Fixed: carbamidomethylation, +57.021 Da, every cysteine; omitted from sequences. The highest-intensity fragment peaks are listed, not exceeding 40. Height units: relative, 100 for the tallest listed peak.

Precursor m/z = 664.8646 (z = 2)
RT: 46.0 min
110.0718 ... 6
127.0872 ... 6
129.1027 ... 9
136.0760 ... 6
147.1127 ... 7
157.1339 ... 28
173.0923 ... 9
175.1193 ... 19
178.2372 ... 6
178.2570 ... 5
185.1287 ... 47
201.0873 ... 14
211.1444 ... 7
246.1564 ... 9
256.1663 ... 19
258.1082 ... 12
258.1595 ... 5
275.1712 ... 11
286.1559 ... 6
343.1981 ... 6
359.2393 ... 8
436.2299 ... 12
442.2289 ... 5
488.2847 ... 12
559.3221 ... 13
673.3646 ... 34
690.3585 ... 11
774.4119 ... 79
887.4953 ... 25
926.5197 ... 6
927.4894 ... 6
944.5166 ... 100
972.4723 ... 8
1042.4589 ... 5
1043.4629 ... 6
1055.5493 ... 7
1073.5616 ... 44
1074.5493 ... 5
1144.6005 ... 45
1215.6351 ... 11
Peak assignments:
ion	m/z
a2	157.1339
internal AE-CO	173.0923
y1	175.1193
b2	185.1287
internal AE	201.0873
y2	246.1564
b3	256.1663
internal AEG	258.1082
y3	359.2393
b5	442.2289
y4	488.2847
y5	559.3221
y6	673.3646
y7	774.4119
y8	887.4953
y9-NH3	927.4894
y9	944.5166
y10-H2O	1055.5493
y10	1073.5616
y11	1144.6005
y12	1215.6351
Leading candidate: LAAEGLTNAEIAR
Probability: 99%
Next best: none
Mods: none | Molecular formula: C56H97N17O20 | Calculated monoisotopic mass: 1327.7096 Da | Precursor mass error: +3.8 ppm | Intensity explained: 80% | Backbone bonds with an ion: 12 of 12 | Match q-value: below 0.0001 | Stretches of unproven order: none

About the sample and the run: This sample is of Moorella thermoacetica ATCC 39073 origin. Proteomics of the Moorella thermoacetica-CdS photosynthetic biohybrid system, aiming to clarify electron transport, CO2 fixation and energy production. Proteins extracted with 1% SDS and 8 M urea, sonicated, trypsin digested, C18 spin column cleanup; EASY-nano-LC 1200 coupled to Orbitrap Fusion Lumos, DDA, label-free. Sample conditions: strain: ATCC 39073. The digesting enzyme was trypsin. Instrument and fragmentation method: Orbitrap Fusion Lumos, HCD.